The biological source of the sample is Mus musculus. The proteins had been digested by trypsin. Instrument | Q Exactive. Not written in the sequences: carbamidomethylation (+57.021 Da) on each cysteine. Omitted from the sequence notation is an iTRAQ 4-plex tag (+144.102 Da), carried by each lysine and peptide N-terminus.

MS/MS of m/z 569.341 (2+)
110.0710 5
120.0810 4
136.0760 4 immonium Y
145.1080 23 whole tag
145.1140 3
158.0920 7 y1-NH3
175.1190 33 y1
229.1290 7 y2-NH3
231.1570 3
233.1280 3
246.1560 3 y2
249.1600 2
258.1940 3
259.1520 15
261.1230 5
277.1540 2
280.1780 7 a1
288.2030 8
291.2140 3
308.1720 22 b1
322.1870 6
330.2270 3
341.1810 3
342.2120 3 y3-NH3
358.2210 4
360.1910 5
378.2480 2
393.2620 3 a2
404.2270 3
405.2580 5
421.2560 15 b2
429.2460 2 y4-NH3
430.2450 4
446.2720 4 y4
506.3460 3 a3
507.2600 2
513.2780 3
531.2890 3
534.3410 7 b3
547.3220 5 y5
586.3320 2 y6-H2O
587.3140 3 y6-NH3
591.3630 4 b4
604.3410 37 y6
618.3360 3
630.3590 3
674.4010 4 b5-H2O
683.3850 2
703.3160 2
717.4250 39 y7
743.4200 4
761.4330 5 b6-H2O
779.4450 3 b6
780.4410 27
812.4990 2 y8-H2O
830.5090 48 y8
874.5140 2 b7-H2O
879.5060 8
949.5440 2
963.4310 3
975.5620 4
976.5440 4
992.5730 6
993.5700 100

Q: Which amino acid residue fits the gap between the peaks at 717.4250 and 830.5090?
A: The gap is 113.0840, which matches leucine or isoleucine (L/I), residue mass 113.0841.

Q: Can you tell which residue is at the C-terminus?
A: Residue: arginine (R).

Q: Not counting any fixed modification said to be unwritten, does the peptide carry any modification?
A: Modifications to report: none.

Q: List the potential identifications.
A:
  YLLGTSLAR (confident)

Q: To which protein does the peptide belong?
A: Argininosuccinate synthase (Ass1, P16460), residues 87 to 95.

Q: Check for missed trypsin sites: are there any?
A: It has none.

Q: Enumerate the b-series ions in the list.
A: b1, b2, b3, b4 and b6.